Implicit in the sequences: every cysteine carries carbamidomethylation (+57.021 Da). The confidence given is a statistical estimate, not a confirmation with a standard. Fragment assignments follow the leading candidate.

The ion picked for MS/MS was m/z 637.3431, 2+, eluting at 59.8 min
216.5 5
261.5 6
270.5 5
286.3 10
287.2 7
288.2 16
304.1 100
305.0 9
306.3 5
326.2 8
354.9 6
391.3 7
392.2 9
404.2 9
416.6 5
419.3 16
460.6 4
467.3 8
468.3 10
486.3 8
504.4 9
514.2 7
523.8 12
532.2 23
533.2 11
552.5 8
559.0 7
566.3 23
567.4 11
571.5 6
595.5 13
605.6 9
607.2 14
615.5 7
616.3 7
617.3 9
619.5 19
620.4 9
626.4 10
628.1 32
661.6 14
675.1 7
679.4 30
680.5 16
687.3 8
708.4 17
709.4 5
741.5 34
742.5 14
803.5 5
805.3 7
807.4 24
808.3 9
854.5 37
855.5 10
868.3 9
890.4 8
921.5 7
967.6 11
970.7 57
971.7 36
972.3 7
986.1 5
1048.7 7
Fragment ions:
304.1,y2
326.2,a3
404.2,y6^2
419.3,y3
467.3,b4
566.3,y4
567.4,y4 isotope
595.5,b5
628.1,precursor-18^2
679.4,y5
680.5,y5 isotope
708.4,b6
709.4,b6 isotope
807.4,y6
808.3,y6 isotope
970.7,b8
971.7,b8 isotope
Leading candidate: (-17.03)-QEIIKLFDER
Confidence: very high
Modifications: cyclisation to pyroglutamate on the N-terminus
Elemental formula: C58H92N14O18
Precursor mass error: +0.2 ppm
Cleavages seen: 5 of 9
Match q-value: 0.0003
Protein's organism: Mus musculus
Measured neutral mass: 1272.672 Da
Order not fixed by the main ion series: Q1-I4, E9-R10

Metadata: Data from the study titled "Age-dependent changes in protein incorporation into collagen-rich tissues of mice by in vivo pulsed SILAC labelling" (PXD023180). Sampled organism(s): Mus musculus. Recorded for this sample: treatment: pulsed SILAC heavy lysine diet. Proteins were cut into peptides with trypsin. Fragmentation type: CID. Expect fragment mass errors of up to 0.5 m/z.